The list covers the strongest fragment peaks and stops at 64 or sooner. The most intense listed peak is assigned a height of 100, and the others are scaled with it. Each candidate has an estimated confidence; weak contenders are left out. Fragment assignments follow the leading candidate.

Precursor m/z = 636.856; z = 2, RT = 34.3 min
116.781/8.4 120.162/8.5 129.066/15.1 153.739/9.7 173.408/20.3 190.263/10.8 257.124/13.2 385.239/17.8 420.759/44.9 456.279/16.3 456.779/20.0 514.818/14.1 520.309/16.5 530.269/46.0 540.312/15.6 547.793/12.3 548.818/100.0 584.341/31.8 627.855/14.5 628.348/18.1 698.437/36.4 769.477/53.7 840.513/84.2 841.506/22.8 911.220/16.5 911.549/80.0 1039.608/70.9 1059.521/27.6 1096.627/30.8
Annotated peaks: {"b6": 698.44, "b7 +A": 769.48, "b7²⁺": 385.24, "b8 +A": 840.51, "b8²⁺": 420.76, "b9 +A": 911.55, "b9²⁺": 456.28, "b10 +Q": 1039.61, "b10²⁺": 520.31, "b11 +G": 1096.63, "b11²⁺": 548.82, "b12²⁺ +A": 584.34, "b11-NH3²⁺": 540.31, "prec-H2O²⁺": 627.86, "prec-NH3²⁺": 628.35, "internal GA": 129.07, "internal AQG": 257.12}
Peptide candidates:
1. AFRPLLAAAQGAS (prob. 99%)
Formula: C57H93N17O16
Monoisotopic mass: 1271.6986 Da
Matched intensity: 75%
Cleavages seen: 7 of 12
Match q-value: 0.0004
Species: Ferrimicrobium acidiphilum
Termini: one end was not made by the enzyme
Order not shown by the fragments: A1-L6

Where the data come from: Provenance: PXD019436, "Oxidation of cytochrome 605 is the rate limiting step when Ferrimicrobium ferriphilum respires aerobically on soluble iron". The sample derives from Ferrimicrobium acidiphilum DSM 19497. Digestion of the proteins employed trypsin. Fragmentation: HCD; instrument: Orbitrap Fusion.